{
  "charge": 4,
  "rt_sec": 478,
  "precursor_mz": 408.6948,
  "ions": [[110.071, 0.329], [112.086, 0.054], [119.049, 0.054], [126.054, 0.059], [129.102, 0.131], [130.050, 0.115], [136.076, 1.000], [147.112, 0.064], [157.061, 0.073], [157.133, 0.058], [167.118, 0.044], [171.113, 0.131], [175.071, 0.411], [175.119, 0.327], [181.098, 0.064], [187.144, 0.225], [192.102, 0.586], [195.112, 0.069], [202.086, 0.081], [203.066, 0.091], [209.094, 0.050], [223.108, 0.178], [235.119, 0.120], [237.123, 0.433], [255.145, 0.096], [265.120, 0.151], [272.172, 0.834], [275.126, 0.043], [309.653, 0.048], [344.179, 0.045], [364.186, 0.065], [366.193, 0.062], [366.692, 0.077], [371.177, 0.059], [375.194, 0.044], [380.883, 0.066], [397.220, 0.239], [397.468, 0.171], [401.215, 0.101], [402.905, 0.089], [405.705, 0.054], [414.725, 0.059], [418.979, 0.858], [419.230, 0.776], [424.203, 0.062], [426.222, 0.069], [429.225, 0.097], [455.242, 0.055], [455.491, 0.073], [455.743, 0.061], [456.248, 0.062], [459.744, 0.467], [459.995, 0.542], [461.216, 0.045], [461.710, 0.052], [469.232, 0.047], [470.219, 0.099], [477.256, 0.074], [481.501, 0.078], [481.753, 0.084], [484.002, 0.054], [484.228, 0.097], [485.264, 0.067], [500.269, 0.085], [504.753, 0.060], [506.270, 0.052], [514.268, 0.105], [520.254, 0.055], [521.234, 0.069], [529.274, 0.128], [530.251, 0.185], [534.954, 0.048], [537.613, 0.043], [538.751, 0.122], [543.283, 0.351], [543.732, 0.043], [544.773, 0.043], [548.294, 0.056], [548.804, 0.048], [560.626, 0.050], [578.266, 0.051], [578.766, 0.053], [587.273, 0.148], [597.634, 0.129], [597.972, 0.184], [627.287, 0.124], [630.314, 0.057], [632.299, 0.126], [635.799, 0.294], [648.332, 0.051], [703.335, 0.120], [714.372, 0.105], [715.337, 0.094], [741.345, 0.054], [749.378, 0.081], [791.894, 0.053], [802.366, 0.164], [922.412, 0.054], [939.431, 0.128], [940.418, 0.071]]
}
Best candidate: YTPPPHHSGQEEPR (confidence 0.99)
Formula: C71H102N22O23; Theoretical neutral mass: 1630.7488 Da; Precursor error: +0.8 ppm; Bond coverage: 11 of 13; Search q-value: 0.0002; Protein's organism: Bos taurus
Fragment assignments:
175.119	y1
272.172	y2
401.215	y3
530.251	y4
715.337	y6
802.366	y7
939.431	y8
470.219	y8^2+
538.751	y9^2+
587.273	y10^2+
635.799	y11^2+
424.203	y11^3+
265.120	b2
255.145	y2-NH3
192.102	y3-H2O^2+
922.412	y8-NH3
461.216	y8-H2O^2+
461.710	y8-NH3^2+
578.266	y10-H2O^2+
578.766	y10-NH3^2+
627.287	y11-NH3^2+
237.123	a2
429.225	internal PPPH
469.232	internal PPHH
110.071	Imm-H
112.086	Imm-R-NH3
136.076	Imm-Y

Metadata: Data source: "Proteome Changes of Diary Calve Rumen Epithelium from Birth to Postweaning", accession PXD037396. The sample derives from Bos taurus. Recorded for this sample: strain: Holstein; material: rumen epithelium. Protease for the digest: trypsin. Fragment spectra were generated by HCD and measured on Q Exactive HF.